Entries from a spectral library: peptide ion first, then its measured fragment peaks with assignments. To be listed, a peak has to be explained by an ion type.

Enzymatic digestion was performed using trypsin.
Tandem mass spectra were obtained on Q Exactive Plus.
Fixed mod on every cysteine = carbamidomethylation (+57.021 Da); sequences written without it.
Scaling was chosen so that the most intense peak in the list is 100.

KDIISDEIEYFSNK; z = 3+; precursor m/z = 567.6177
120.08 85 immonium F
129.10 63 y1-H2O
136.08 90 immonium Y
147.11 21 y1
201.12 29 internal IS
227.10 19 b2-NH3
235.11 16 internal FS
244.13 18 b2
293.11 18 internal EY
348.19 49 y3
495.25 75 y4
658.32 62 y5
672.35 28 b6
787.36 57 y6
801.40 100 b7
Estimated probability: 99%

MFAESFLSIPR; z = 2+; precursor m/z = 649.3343
102.06 6 immonium E
104.05 27 immonium M
120.08 69 immonium F
173.09 5 internal AE-CO
175.12 19 y1
191.12 6 internal FA-CO
201.09 7 internal AE
219.11 7 internal FA
235.11 5 internal SF
251.12 100 a2
255.15 18 y2-NH3
272.17 31 y2
279.12 44 b2
350.15 26 b3
385.26 7 y3
472.29 34 y4
585.37 28 y5
732.44 22 y6
819.47 52 y7
948.52 42 y8
1019.55 96 y9
1166.61 21 y10
Estimated probability: 99%

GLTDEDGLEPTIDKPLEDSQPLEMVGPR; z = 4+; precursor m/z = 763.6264
211.14 7 internal PL
215.14 3 internal LT
217.08 7 internal TD
244.13 2 internal DK
254.15 3 b3-H2O
272.16 2 b3
312.16 3 y3-NH3
329.19 15 y3
340.19 7 internal LEP
369.18 6 b4-H2O
387.19 3 b4
415.18 2 internal EDGL
427.22 6 internal PTID
428.26 11 y4
449.74 15 y8 2+
455.21 3 internal PLED
498.22 2 b5-H2O
555.31 11 internal PTIDK
559.30 23 y5
613.24 6 b6-H2O
631.25 6 b6
670.26 4 b7-H2O
670.34 2 y6-H2O
688.35 43 y6
783.35 6 b8-H2O
801.43 15 y7
898.48 100 y8
912.39 6 b9-H2O
930.41 7 b9
1009.51 10 y9-NH3
1026.52 5 y9
1061.54 5 y19 2+
1095.57 2 y10-H2O
1096.55 6 y10-NH3
1113.58 8 y10
1228.61 2 y11
1550.76 2 y14-NH3
1567.76 10 y14
Estimated probability: 99%